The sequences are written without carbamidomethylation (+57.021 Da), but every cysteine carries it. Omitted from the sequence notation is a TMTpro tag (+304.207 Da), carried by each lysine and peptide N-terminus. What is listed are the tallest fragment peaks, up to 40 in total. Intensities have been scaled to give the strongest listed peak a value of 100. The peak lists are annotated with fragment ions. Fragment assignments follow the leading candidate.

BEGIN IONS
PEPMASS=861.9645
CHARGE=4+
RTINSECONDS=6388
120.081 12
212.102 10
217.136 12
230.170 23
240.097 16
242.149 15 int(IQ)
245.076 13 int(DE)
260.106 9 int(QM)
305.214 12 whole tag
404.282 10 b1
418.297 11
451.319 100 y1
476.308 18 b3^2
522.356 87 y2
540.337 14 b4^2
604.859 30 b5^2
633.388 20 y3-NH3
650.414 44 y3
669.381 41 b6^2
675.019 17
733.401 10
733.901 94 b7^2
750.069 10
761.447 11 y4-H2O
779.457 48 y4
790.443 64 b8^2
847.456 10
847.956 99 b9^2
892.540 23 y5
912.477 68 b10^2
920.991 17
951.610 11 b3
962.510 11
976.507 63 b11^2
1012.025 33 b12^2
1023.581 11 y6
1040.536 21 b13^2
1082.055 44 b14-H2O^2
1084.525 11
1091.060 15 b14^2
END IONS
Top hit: VKDQEEELDEQAGTIQMLEQAK
Confidence: 99%
Molecular formula: C129[13C]21H249N31[15N]6O51S; Matched intensity: 86%; Cleavages seen: 19 of 21; Protein: Unconventional myosin-XVIIIa (MYO18A, Q92614); Taxon: Homo sapiens; Order taken from the database: K2-D3, I15-Q16

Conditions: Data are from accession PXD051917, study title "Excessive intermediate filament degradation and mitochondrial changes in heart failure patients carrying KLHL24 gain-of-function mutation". Organism of origin: Homo sapiens. Digestion was done with trypsin. Recorded with HCD fragmentation (instrument: Orbitrap Exploris 480).